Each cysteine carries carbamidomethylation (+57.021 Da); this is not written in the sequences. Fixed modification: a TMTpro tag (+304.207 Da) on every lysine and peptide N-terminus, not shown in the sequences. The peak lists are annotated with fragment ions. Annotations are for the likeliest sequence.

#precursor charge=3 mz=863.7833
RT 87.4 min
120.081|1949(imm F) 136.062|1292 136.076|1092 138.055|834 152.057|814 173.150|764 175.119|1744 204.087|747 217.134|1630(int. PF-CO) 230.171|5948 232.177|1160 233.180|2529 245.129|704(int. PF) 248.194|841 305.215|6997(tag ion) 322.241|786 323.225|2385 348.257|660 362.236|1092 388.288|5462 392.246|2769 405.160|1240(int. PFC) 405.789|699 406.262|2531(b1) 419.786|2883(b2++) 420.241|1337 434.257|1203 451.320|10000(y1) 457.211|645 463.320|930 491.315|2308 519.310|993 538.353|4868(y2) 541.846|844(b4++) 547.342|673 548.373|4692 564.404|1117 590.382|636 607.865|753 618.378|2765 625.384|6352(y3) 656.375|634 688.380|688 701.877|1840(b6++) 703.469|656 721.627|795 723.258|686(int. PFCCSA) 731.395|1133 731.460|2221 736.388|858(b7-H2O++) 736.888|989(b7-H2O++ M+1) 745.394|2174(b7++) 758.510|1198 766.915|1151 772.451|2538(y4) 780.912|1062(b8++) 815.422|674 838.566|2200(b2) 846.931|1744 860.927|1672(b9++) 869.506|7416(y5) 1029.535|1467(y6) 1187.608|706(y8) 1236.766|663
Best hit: TKPFCCSACPFSSK [high]
PTMs: only the fixed ones
Precursor mass error: -3.5 ppm
Share of listed intensity explained: 51%
Bonds covered: 11 of 13
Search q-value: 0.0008
Organism: Mus musculus

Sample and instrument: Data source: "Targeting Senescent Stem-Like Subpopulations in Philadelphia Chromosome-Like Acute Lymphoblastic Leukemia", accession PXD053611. organism=Mus musculus. Experimental condition: run type: fraction series; material: leukemia cells from xenograft; health: CRLF2-rearranged Ph-like B-cell acute lymphoblastic leukemia; treatment: ruxolitinib in vivo; extract: TiO2 phosphopeptide enrichment; mixed channels: ruxolitinib 0, 3, 7, 28, 56 days in two xenograft models; fraction: 20. Digestion was done with trypsin. Instrument used: Q Exactive HF. Fragmentation used: HCD.